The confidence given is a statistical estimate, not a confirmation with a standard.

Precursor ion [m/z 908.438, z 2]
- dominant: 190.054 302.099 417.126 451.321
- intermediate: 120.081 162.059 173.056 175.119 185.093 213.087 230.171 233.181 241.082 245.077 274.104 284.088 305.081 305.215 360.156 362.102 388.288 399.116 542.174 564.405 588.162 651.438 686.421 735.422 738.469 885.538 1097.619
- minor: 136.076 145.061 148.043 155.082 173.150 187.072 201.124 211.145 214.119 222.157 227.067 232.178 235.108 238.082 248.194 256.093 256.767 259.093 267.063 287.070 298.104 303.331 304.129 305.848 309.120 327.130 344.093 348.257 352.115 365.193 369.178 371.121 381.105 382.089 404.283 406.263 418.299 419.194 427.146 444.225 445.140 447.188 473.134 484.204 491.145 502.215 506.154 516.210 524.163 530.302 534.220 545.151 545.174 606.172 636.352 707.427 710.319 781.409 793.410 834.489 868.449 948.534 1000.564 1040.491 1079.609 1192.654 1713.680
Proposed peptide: [Acetyl]-M[Oxidation]DGEDIPDFSSLK[TMTpro] 99%
Molecular formula: C72[13C]7H123N15[15N]2O29S
Monoisotopic mass: 1814.8569 Da
Share of listed intensity explained: 79%
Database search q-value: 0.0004
Protein match: Nuclear distribution protein nudE-like 1 (Ndel1, Q78PB6)
Organism: Rattus norvegicus
Neutral mass: 1814.861 Da
Stretches of unproven order: none
Peak annotations: 451.32 -> y1, 564.41 -> y2, 651.44 -> y3, 738.47 -> y4, 885.54 -> y5, 1000.56 -> y6, 1097.62 -> y7, 190.05 -> b1, 305.08 -> b2, 362.10 -> b3, 491.15 -> b4, 606.17 -> b5, 1079.61 -> y7-H2O, 241.08 -> b2-CH4SO, 287.07 -> b2-H2O, 298.10 -> b3-CH4SO, 344.09 -> b3-H2O, 427.15 -> b4-CH4SO, 473.13 -> b4-H2O, 542.17 -> b5-CH4SO, 588.16 -> b5-H2O, 162.06 -> a1, 145.06 -> internal-DG-CO, 173.06 -> internal-DG, 185.09 -> internal-PD-CO, 187.07 -> internal-GE, 201.12 -> internal-SL, 211.15 -> internal-IP, 213.09 -> internal-PD, 227.07 -> internal-ED-H2O, 235.11 -> internal-FS, 245.08 -> internal-ED, 284.09 -> internal-DGE-H2O, 302.10 -> internal-DGE, 360.16 -> internal-PDF, 417.13 -> internal-DGED, 447.19 -> internal-PDFS, 534.22 -> internal-PDFSS, 120.08 -> imm F, 305.22 -> intact tag

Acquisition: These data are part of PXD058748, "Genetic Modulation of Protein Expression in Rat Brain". Derived from Rattus norvegicus. The peptides come from proteins digested with trypsin. Precursors were fragmented using HCD; instrument: Orbitrap Fusion.